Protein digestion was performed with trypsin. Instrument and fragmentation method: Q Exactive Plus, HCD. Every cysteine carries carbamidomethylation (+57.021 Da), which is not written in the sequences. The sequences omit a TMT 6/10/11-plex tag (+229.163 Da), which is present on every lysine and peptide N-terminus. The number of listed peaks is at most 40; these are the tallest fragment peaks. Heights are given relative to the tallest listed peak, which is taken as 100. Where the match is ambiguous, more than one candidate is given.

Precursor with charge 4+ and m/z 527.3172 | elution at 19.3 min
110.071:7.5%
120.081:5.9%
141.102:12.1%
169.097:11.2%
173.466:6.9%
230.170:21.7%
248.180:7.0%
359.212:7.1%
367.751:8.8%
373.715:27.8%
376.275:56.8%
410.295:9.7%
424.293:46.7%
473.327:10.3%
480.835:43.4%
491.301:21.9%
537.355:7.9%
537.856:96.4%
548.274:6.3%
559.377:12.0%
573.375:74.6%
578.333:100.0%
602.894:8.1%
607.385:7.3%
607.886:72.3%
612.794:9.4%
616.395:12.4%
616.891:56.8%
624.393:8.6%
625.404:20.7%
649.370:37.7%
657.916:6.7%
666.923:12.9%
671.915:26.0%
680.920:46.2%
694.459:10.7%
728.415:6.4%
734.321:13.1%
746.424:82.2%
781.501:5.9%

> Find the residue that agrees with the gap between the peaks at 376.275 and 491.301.
The spacing comes out at 115.026. That corresponds to aspartate (D), residue mass 115.027.

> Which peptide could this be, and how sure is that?
KFIINASQPASDK - 0.99

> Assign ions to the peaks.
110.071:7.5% [none]
120.081:5.9% [imm F]
141.102:12.1% [internal PA-CO]
169.097:11.2% [internal PA]
173.466:6.9% [none]
230.170:21.7% [intact tag]
248.180:7.0% [none]
359.212:7.1% [none]
367.751:8.8% [b2²⁺]
373.715:27.8% [y5²⁺]
376.275:56.8% [y1]
410.295:9.7% [none]
424.293:46.7% [b3²⁺]
473.327:10.3% [none]
480.835:43.4% [b4²⁺]
491.301:21.9% [y2]
537.355:7.9% [none]
537.856:96.4% [b5²⁺]
548.274:6.3% [none]
559.377:12.0% [none]
573.375:74.6% [b6²⁺]
578.333:100.0% [y3]
602.894:8.1% [none]
607.385:7.3% [none]
607.886:72.3% [b7-H2O²⁺]
612.794:9.4% [none]
616.395:12.4% [none]
616.891:56.8% [b7²⁺]
624.393:8.6% [none]
625.404:20.7% [none]
649.370:37.7% [y4]
657.916:6.7% [none]
666.923:12.9% [none]
671.915:26.0% [b8-H2O²⁺]
680.920:46.2% [b8²⁺]
694.459:10.7% [none]
728.415:6.4% [y5-H2O]
734.321:13.1% [none]
746.424:82.2% [y5]
781.501:5.9% [none]

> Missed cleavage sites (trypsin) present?
1, on the C-terminal side of K1.

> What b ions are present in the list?
b2, b3, b4, b5, b6, b7 and b8.

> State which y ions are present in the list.
y1, y2, y3, y4 and y5.

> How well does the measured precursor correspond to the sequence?
We calculate m/z 527.3186, so the error is -2.7 ppm.